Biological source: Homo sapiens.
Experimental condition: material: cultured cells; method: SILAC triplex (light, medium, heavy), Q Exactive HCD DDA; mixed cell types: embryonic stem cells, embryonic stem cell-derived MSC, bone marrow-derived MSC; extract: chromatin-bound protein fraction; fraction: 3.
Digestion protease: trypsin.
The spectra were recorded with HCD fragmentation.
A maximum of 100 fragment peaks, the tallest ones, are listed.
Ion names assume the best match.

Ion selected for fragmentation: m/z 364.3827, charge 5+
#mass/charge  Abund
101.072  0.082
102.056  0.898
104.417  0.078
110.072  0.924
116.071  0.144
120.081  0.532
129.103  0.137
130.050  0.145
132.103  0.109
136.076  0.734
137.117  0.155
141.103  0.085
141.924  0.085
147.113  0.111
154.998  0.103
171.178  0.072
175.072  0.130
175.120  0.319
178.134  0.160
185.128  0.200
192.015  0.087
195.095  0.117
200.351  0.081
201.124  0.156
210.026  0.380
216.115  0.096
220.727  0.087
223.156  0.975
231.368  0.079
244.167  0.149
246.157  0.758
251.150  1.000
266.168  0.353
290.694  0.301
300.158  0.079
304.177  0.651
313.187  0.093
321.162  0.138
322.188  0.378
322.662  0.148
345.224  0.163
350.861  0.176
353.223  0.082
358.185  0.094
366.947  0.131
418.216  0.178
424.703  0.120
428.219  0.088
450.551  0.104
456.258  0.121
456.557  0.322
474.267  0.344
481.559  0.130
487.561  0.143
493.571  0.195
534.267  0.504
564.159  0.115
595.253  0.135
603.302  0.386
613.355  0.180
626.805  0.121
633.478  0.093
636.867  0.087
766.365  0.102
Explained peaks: 102.056: imm E, 110.072: imm H, 136.076: imm Y, 175.120: y1, 185.128: internal-IA, 223.156: a2, 246.157: y2, 251.150: b2, 300.158: internal-EVA, 304.177: b3-H2O, 322.188: b3, 345.224: y3, 350.861: y8³⁺, 418.216: y10³⁺, 456.258: y4-H2O, 456.557: y11³⁺, 474.267: y4, 603.302: y5, 766.365: y6
Peptide: HIAEDSDRKYEEVAR (prob. 99%)
Modifications: none | Chemical formula: C76H120N24O28 | Monoisotopic mass: 1816.8704 Da | Bonds covered: 11 of 14 | Organism: Homo sapiens | Stretches of unproven order: H1-I2, S6-D7, R8-K9